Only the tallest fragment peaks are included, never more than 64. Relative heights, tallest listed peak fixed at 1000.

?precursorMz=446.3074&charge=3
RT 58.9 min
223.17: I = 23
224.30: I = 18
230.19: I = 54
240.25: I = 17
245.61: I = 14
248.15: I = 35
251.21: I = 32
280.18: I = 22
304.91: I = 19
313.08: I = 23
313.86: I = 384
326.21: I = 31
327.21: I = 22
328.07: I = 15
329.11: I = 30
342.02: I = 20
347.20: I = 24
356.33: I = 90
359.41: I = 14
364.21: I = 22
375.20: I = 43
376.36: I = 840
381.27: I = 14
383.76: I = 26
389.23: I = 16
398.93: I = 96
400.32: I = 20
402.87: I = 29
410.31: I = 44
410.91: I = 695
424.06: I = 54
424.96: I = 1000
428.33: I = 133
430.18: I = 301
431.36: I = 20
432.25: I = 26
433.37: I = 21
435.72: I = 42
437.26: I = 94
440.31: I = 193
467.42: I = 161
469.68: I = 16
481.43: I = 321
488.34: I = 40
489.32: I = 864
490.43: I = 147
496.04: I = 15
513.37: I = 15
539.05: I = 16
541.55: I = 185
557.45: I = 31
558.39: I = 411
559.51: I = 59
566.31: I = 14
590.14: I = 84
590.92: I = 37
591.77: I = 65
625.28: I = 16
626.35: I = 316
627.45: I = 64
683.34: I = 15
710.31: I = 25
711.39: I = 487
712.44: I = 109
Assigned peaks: [(376.36, "y1"), (489.32, "y2"), (626.35, "y3"), (313.86, "y3++"), (398.93, "y4++"), (329.11, "b1"), (428.33, "b2"), (541.55, "b3"), (711.39, "b4"), (356.33, "b4++"), (424.96, "b5++"), (481.43, "b6++"), (410.31, "b2-H2O"), (440.31, "precursor-H2O+++"), (490.43, "y2 isotope"), (627.45, "y3 isotope"), (712.44, "b4 isotope")]
Candidate sequences:
1) [TMT6plex]-VVLK[Acetyl]HLK[TMT6plex] (very strong)
PTMs: a TMT 6/10/11-plex tag on the N-terminus, acetylation on K4 and a TMT 6/10/11-plex tag on K7
Elemental formula: C58[13C]8H115N13[15N]2O13
Precursor error: -0.3 ppm
Taxon: Homo sapiens

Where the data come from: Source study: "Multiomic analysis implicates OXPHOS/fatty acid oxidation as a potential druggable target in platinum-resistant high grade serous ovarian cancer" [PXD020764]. Source organism: Homo sapiens. Experimental condition: material: cells; health: high grade serous ovarian cancer; extract: acetyl-lysine peptide enrichment (acetylome); multiplexed conditions: cell line pairs (platinum-sensitive and resistant), carboplatin 8 h, 24 h or vehicle, plus bridge channel. Cleaved with trypsin. Precursors were fragmented using CID; instrument: Orbitrap Fusion. The fragment scans are low resolution (about ±0.5 m/z).